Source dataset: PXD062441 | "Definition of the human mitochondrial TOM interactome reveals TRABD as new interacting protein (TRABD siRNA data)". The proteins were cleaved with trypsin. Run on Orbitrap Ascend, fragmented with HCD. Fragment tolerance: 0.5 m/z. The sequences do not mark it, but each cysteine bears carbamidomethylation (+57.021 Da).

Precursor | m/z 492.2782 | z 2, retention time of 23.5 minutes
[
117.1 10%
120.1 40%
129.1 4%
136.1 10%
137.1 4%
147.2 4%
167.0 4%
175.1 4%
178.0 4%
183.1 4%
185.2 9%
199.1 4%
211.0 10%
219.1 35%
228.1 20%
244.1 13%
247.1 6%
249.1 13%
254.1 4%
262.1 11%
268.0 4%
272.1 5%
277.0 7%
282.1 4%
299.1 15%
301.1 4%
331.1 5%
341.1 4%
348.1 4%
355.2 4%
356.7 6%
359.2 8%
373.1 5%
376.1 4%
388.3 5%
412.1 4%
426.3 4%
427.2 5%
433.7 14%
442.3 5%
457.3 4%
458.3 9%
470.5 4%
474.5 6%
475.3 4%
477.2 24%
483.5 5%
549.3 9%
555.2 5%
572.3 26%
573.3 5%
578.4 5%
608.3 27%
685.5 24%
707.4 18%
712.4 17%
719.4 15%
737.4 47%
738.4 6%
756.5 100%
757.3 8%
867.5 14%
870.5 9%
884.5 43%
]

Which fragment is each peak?
y7: 756.5
y8: 884.5
b6-17: 608.3
y5: 572.3
y6: 685.5
b2: 228.1
b7: 712.4
b3: 299.1
y8-18^2: 433.7
y8-17: 867.5
b2-17: 211.0
y4: 458.3
y1: 185.2
y3: 359.2
y5+i: 573.3
y2: 272.1
y5-17: 555.2
b4: 412.1
b3-17: 282.1

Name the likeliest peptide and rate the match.
VQAINVSSR(+10) (prob. 99%)

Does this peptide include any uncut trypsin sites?
None.

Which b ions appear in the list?
b2, b3, b4 and b7.